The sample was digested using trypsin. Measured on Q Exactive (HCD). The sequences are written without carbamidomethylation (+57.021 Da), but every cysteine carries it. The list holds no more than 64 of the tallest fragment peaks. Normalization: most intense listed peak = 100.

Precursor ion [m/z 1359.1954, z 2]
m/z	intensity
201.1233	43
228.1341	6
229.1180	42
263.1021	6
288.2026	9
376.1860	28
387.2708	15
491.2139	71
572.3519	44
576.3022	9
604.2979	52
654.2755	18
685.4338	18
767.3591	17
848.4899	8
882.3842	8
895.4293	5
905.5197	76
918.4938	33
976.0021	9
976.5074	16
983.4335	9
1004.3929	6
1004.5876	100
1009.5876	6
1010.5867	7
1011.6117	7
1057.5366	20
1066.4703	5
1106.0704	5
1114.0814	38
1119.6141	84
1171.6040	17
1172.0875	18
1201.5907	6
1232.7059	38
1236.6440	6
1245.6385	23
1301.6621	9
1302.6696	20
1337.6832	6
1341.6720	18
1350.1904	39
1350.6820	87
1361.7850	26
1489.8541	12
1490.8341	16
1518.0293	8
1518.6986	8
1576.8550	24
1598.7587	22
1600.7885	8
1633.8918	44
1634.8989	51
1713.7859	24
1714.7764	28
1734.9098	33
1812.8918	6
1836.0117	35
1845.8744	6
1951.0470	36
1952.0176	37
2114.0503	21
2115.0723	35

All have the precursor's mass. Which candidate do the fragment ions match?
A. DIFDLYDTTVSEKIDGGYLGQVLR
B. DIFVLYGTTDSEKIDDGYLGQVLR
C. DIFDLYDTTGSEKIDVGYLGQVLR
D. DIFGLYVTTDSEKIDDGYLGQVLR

(C)

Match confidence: 90%
Assignments: 288.2026 = y(2), 387.2708 = y(3), 572.3519 = y(5), 685.4338 = y(6), 848.4899 = y(7), 905.5197 = y(8), 1004.5876 = y(9), 1119.6141 = y(10), 1232.7059 = y(11), 1576.8550 = y(14), 1633.8918 = y(15), 918.4938 = y(17)^2, 976.0021 = y(18)^2, 2114.0503 = y(19), 1057.5366 = y(19)^2, 1114.0814 = y(20)^2, 1171.6040 = y(21)^2, 1301.6621 = y(23)^2, 229.1180 = b(2), 376.1860 = b(3), 491.2139 = b(4), 604.2979 = b(5), 767.3591 = b(6), 882.3842 = b(7), 983.4335 = b(8), 1598.7587 = b(14), 1713.7859 = b(15), 1066.4703 = b(9)-H2O, 201.1233 = a(2), 576.3022 = a(5), 1350.1904 = prec-H2O^2, 1350.6820 = prec-NH3^2, 228.1341 = int QV, 263.1021 = int FD, 976.5074 = y(18)^2 isotope, 1634.8989 = y(15) isotope, 1714.7764 = b(15) isotope